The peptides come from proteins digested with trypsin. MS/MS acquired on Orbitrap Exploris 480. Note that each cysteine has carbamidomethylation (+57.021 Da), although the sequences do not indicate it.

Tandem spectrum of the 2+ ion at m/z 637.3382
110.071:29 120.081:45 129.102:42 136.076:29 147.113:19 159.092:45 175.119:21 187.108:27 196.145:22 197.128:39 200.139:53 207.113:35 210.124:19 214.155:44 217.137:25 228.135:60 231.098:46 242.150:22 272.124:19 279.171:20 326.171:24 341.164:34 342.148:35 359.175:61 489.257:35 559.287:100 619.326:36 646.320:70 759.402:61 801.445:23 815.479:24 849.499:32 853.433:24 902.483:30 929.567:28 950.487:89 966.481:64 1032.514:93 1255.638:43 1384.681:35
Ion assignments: 147.113 is y(1) | 559.287 is y(4) | 646.320 is y(5) | 759.402 is y(6) | 1032.514 is y(8) | 242.150 is b(2) | 129.102 is y(1)-H2O | 214.155 is a(2) | 159.092 is immonium W
Call: QLSWLSPWEK
Estimated confidence: fairly confident, 90%
Close rivals: none found
PTMs: none
Molecular formula: C61H88N14O16
Calculated monoisotopic mass: 1272.6503 Da
Cleavages seen: 5 of 9
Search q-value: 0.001
Neutral mass: 1272.662 Da
Order not fixed by the main ion series: Q1-L2, S3-W4, P7-E9